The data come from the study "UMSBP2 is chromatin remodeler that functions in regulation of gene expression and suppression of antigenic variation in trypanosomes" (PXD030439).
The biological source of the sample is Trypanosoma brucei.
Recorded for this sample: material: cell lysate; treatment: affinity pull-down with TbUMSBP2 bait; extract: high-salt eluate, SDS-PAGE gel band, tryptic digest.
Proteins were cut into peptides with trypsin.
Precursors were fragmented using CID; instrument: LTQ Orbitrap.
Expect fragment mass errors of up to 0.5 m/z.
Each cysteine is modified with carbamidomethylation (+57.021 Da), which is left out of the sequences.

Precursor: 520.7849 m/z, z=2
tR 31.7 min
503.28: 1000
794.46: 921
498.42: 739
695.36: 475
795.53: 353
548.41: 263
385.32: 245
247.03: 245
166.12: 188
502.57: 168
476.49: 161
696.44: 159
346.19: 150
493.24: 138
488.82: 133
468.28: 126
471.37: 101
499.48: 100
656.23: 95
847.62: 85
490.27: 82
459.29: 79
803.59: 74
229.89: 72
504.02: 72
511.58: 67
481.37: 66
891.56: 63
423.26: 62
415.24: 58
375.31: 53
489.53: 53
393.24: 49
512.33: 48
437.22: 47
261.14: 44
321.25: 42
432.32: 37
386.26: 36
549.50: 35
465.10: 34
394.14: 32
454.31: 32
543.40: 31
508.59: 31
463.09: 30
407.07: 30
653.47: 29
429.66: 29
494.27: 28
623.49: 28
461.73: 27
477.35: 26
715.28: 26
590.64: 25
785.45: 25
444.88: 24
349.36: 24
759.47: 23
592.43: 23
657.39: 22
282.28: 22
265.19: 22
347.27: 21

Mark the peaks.
385.32 (y3 +PLR) | 548.41 (y4 +Y) | 695.36 (y5 +F) | 794.46 (y6 +V) | 471.37 (y7^2 +M[Oxidation]) | 247.03 (b2 +VM[Oxidation]) | 346.19 (b3 +V) | 493.24 (b4 +F) | 656.23 (b5 +Y) | 386.26 (y3 iso1) | 494.27 (b4 iso1) | 549.50 (y4 iso1) | 657.39 (b5 iso1) | 696.44 (y5 iso1) | 795.53 (y6 iso1)

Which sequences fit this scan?
VM[Oxidation]VFYPLR, probability 0.99

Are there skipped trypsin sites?
No missed sites.

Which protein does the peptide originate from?
Threonine synthase, putative (Tb07.26A24.1130, Q57X55), residues 305 to 312.

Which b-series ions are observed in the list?
b2, b3, b4 and b5.

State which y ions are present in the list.
y3, y4, y5, y6 and y7.